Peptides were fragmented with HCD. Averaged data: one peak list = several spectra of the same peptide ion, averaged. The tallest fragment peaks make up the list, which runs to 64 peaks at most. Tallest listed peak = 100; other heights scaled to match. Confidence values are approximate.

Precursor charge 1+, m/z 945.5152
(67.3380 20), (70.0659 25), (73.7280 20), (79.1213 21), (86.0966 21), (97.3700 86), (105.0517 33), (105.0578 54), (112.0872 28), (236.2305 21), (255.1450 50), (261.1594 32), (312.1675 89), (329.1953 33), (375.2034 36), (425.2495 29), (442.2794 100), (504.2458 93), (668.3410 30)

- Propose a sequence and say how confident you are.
  LFNELGPR
Confidence in the match: very strong

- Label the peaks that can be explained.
  70.07 -> immonium P, 86.10 -> immonium L/I, 112.09 -> immonium R-NH3, 261.16 -> b(2), 329.20 -> y(3), 375.20 -> b(3), 425.25 -> y(4)-NH3, 442.28 -> y(4), 504.25 -> b(4), 668.34 -> y(6)-NH3

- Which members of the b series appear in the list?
  b2, b3 and b4.